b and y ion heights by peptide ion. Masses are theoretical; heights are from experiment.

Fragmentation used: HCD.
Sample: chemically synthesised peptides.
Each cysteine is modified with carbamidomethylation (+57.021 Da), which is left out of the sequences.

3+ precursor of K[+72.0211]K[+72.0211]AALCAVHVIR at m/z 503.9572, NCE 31
175.119 355 y1
201.123 152 b2++
262.669 458 y4++
272.160 106 b4++
288.203 265 y2
312.203 135 y5++
328.703 19 b5++
347.722 91 y6++
387.271 306 y3
401.239 256 b2
427.737 32 y7++
472.277 209 b3
519.797 33 y9++
524.330 999 y4
543.314 229 b4
611.834 5 b10++
623.399 353 y5
656.398 198 b5
694.436 403 y6

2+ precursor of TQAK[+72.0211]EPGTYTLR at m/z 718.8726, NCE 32
175.119 315 y1
230.114 589 b2
288.203 35 y2
301.151 215 b3
355.695 12 y6++
364.185 45 b6++
389.251 44 y3
392.695 28 b7++
501.267 73 b4
552.314 21 y4
568.801 3 y9++
604.320 3 y10++
653.362 9 y5
710.383 99 y6
807.436 999 y7
936.479 275 y8
1136.595 173 y9
1207.632 354 y10
1335.690 16 y11

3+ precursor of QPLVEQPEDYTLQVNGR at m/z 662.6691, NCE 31
175.119 151 y1
226.119 168 b2
232.140 117 y2
346.183 402 y3
394.225 39 y7++
438.271 60 b4
445.252 872 y4
567.314 264 b5
573.310 999 y5
686.394 882 y6
695.372 565 b6
787.442 735 y7
824.402 26 y14++
921.468 184 b8
929.471 16 y16++
950.505 130 y8
1036.495 340 b9
1065.532 422 y9
1194.575 25 y10
1291.628 34 y11
1300.606 18 b11

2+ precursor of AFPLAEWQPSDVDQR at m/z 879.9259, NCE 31
175.119 105 y1
219.113 92 b2
303.178 601 y2
316.166 238 b3
408.696 2 y7++
418.204 44 y3
500.287 98 b5
517.273 125 y4
629.329 75 b6
632.300 41 y5
719.332 39 y6
722.347 6 y12++
770.873 119 y13++
815.409 28 b7
816.385 999 y7
943.467 44 b8
944.443 190 y8
1130.522 359 y9
1259.565 181 y10
1330.602 215 y11
1443.686 49 y12
1540.739 40 y13

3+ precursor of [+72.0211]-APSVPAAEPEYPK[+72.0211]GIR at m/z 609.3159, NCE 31
144.066 89 b1
175.119 311 y1
241.118 265 b2
273.174 72 y4++
288.203 125 y2
321.700 334 y5++
328.150 143 b3
345.224 96 y3
403.232 329 y6++
427.219 129 b4
516.280 999 y8++
545.341 152 y4
642.393 974 y5
700.364 162 y12++
749.899 188 y13++
795.388 18 b8
805.457 729 y6
826.414 10 b15++
934.499 259 y7
1031.552 804 y8
1160.595 104 y9
1231.632 124 y10
1302.669 69 y11

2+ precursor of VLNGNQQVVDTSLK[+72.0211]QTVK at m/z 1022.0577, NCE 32
147.113 160 y1
213.160 132 b2
246.181 119 y2
327.203 101 b3
347.229 266 y3
384.224 47 b4
475.287 279 y4
498.267 125 b5
626.326 198 b6
675.404 282 y5
754.384 93 b7
788.488 132 y6
853.453 130 b8
858.960 14 y15++
875.520 231 y7
915.981 10 y16++
952.521 55 b9
972.523 10 y17++
976.567 230 y8
1067.548 45 b10
1091.594 683 y9
1168.596 22 b11
1190.663 999 y10
1289.731 503 y11
1417.790 327 y12
1545.848 72 y13
1659.891 20 y14
1716.913 17 y15

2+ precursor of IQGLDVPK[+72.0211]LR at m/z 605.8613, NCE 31
175.119 325 y1
242.150 417 b2
288.203 57 y2
299.171 258 b3
412.255 68 b4
456.779 2 y7++
462.263 6 b8++
488.319 27 y3
527.282 65 b5
549.319 49 y9++
585.372 566 y4
626.351 16 b6
684.440 379 y5
799.467 348 y6
912.551 177 y7
969.573 999 y8
1097.631 51 y9

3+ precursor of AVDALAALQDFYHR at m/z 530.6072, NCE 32
171.113 999 b2
175.119 726 y1
286.140 485 b3
311.658 8 y4++
312.178 227 y2
357.177 135 b4
369.172 17 y5++
433.201 255 y6++
470.261 32 b5
475.241 236 y3
489.743 108 y7++
525.262 212 y8++
560.780 739 y9++
612.335 96 b7
617.322 205 y10++
622.310 267 y4
652.841 81 y11++
708.351 38 b13++
710.354 511 y12++
737.337 456 y5
759.889 28 y13++
853.478 18 b9
865.395 600 y6
978.479 507 y7
1049.516 729 y8
1120.553 500 y9
1233.637 58 y10

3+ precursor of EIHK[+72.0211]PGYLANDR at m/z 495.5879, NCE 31
175.119 551 y1
238.117 19 y4++
243.134 999 b2
290.146 17 y2
294.659 27 y5++
339.184 42 b5++
367.695 29 b6++
380.193 20 b3
404.189 192 y3
449.227 60 b7++
453.227 13 y8++
475.226 690 y4
580.309 131 b4
588.310 390 y5
677.362 13 b5
678.357 40 y11++
734.383 146 b6
751.373 62 y6
808.395 27 y7
897.446 119 b7
1010.531 10 b8
1105.564 11 y9

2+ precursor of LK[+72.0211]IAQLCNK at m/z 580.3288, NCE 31
147.113 142 y1
261.156 154 y2
313.697 4 b5++
314.207 999 b2
331.668 9 y5++
427.292 145 b3
498.329 27 b4
507.276 1 b8++
523.787 27 y8++
534.270 6 y4
626.387 49 b5
739.471 17 b6

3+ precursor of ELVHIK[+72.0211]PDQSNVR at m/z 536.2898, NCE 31
175.119 372 y1
240.134 128 b4++
243.134 180 b2
274.187 49 y2
302.164 21 y5++
359.678 46 y6++
388.230 132 y3
396.734 77 b6++
408.204 499 y7++
475.262 678 y4
479.261 175 b4
603.321 531 y5
633.333 64 y10++
682.868 85 y11++
716.875 13 b12++
718.348 229 y6
792.461 999 b6
815.401 575 y7
1004.541 13 b8
1015.517 21 y8
1128.601 21 y9

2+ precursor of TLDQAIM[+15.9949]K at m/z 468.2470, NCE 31
147.113 217 y1
215.139 470 b2
294.148 308 y2
303.668 19 y5++
330.166 120 b3
407.232 186 y3
417.723 67 y7++
458.225 13 b4
478.269 136 y4
529.262 41 b5
606.328 176 y5
721.355 999 y6
834.439 84 y7

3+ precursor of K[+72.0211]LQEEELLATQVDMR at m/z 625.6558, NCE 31
175.119 691 y1
260.631 22 y4++
306.159 999 y2
314.207 136 b2
324.660 51 y5++
350.679 14 b5++
410.703 21 y7++
415.201 159 b6++
421.186 307 y3
442.266 207 b3
520.255 277 y4
571.309 174 b4
588.308 17 y10++
648.313 413 y5
700.351 223 b5
749.361 685 y6
785.404 6 b13++
820.398 514 y7
829.394 459 b6
933.482 335 y8
942.478 403 b7
1126.599 23 b9

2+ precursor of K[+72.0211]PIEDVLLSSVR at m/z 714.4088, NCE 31
175.119 663 y1
298.176 499 b2
361.219 109 y3
411.260 900 b3
434.245 79 b7++
448.251 253 y4
490.787 29 b8++
540.303 179 b4
561.336 388 y5
565.824 6 y10++
614.351 803 y11++
627.353 36 b11++
655.330 142 b5
674.420 628 y6
754.398 61 b6
773.488 288 y7
888.515 575 y8
1017.557 999 y9
1130.642 386 y10
1227.694 580 y11